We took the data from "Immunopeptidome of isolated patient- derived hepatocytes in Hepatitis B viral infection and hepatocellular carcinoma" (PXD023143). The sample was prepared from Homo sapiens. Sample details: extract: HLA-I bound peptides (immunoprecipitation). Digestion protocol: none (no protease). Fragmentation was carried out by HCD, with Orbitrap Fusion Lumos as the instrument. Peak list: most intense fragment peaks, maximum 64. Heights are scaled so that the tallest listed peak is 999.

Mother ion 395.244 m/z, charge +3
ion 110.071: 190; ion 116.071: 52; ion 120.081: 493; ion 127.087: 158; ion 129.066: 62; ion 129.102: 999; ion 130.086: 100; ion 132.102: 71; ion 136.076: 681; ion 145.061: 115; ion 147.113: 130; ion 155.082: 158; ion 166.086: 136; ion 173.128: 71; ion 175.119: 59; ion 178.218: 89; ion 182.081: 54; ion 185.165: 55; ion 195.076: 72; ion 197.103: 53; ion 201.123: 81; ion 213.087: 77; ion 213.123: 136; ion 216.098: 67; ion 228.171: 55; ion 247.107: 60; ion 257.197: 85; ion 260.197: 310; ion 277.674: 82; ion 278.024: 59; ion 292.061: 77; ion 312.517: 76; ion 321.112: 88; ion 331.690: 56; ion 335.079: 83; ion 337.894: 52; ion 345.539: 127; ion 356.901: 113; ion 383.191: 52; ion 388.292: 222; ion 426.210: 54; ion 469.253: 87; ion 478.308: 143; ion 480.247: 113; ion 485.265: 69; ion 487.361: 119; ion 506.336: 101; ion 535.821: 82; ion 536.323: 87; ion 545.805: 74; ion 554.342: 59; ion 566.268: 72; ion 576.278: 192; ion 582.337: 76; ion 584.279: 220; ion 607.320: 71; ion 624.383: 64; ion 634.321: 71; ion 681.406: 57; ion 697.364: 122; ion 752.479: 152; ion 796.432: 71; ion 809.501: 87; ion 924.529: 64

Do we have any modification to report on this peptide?
No, none.

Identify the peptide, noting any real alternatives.
DGPRASLVKKL
Confidence in the match: high, 99%

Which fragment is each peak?
y1 at 132.102 | a2 at 145.061 | y2 at 260.197 | y9(3+) at 337.894 | y10(3+) at 356.901 | y3 at 388.292 | b4 at 426.210 | y4 at 487.361 | y9(2+) at 506.336 | b6-H2O at 566.268 | b6 at 584.279 | b7 at 697.364 | b8 at 796.432 | b9 at 924.529